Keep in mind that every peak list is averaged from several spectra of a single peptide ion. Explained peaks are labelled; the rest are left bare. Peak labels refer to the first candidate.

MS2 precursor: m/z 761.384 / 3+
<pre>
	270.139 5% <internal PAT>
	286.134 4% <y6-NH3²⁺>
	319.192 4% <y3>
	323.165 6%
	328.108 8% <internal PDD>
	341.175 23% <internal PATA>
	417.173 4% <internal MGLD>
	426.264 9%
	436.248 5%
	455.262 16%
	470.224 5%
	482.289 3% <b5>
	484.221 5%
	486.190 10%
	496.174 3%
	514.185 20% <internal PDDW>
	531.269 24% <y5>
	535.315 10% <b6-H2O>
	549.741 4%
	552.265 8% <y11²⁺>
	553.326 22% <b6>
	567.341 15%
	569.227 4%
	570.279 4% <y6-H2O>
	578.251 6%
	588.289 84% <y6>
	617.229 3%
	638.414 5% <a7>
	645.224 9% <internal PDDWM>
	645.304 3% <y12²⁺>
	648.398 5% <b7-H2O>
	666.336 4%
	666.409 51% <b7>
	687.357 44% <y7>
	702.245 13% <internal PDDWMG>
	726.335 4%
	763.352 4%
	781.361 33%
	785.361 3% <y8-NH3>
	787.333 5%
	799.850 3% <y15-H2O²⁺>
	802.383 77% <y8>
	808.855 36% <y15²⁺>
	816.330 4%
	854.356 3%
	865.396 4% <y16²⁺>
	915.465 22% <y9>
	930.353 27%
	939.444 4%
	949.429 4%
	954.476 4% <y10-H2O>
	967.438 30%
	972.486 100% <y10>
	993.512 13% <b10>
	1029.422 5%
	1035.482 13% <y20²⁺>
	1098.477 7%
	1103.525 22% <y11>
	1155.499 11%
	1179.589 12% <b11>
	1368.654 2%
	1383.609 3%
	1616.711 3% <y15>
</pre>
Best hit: IVPATAIPDDWMGLDVGPDATK - 0.99
Calculated mass: 2281.1300 Da | Share of listed intensity explained: 73% | Bond coverage: 13 of 21

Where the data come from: Sample: Zea mays. These are CID spectra.